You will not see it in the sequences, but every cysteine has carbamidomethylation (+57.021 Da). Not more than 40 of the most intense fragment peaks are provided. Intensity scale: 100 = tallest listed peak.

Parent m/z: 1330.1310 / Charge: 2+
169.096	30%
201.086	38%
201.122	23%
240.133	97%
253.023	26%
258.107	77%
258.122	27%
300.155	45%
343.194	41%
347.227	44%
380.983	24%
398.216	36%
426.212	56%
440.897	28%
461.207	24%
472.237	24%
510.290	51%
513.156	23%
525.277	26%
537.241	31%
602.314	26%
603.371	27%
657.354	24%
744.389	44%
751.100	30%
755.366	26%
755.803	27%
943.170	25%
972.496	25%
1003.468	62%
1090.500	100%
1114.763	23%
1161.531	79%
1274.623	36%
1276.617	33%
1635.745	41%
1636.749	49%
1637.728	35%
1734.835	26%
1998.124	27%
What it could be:
1. AEGLEPAAWVTEMLASGSDSFYTVK | firm, 99%
Formula: C119H179N27O40S
Calculated monoisotopic mass: 2658.2523 Da
Mass error: -1.8 ppm
Backbone bonds with an ion: 11 of 24
Taxon: Flavobacterium johnsoniae
Residues whose order the peaks leave open: A1-E2, L4-V10, T11-M13, G17-D19, T23-K25
Labelled peaks: 169.10 = int(PA), 201.09 = b_2, 201.12 = int(VT), 240.13 = int(PAA), 258.11 = b_3, 258.12 = int(AW), 300.16 = int(EGL), 347.23 = y_3, 426.21 = int(PAAW), 461.21 = int(VTEM), 510.29 = y_4, 525.28 = int(PAAWV), 657.35 = y_5, 744.39 = y_6, 1003.47 = y_9, 1090.50 = y_10, 1161.53 = y_11, 1274.62 = y_12, 1635.75 = y_15, 1636.75 = y_15 iso1

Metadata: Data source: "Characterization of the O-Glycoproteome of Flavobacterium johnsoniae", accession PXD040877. The sample derives from Flavobacterium johnsoniae UW101. Experimental condition: strain: UW101; material: soluble fraction; extract: SDS-PAGE gel bands, trypsin digest. Enzyme: trypsin. What were the spectra measured on? Orbitrap Fusion Lumos.